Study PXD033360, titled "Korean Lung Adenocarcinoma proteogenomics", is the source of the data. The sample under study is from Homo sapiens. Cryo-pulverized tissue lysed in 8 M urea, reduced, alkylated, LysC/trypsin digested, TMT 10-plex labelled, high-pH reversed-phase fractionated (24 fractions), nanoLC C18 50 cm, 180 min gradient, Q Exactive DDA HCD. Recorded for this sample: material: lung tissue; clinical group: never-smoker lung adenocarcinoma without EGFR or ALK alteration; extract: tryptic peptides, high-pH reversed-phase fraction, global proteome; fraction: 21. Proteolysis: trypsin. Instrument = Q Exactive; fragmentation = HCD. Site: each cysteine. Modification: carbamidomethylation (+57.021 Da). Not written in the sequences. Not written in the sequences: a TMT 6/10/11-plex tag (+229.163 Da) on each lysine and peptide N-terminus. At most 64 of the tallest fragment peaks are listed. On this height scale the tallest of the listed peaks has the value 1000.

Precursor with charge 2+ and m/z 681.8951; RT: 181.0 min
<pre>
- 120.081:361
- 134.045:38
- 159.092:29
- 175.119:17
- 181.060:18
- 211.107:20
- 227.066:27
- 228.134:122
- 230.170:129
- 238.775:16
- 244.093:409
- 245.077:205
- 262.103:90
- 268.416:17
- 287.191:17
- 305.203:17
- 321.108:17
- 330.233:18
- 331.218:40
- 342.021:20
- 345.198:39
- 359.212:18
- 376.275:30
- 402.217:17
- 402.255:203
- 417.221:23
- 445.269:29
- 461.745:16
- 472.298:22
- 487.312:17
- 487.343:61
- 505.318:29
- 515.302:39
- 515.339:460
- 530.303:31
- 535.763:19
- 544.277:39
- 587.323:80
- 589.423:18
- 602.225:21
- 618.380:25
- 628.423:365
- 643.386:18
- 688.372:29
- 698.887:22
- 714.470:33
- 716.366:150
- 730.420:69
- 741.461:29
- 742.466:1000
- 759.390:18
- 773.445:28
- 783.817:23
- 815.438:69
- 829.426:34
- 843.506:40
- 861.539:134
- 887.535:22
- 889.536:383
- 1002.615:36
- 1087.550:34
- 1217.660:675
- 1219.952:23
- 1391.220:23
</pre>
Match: TALINFLVQD, almost certain, 99%
Modified residues: only the fixed ones; Chemical formula: C60[13C]4H104N13[15N]O18; Precursor mass error: -0.1 ppm; Share of listed intensity explained: 66%; Bond coverage: 9 of 9; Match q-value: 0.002; Source protein: Leucine--tRNA ligase, mitochondrial (LARS2, Q15031); Species: Homo sapiens; Measured neutral mass: 1361.776 Da
Ions assigned: 120.081: immonium F; 134.045: y(1); 228.134: internal IN; 230.170: intact tag; 244.093: y(2)-H2O; 245.077: y(2)-NH3; 262.103: y(2); 331.218: b(1); 402.255: b(2); 487.343: a(3); 515.339: b(3); 628.423: b(4); 714.470: a(5); 742.466: b(5); 861.539: a(6); 889.536: b(6); 1002.615: b(7)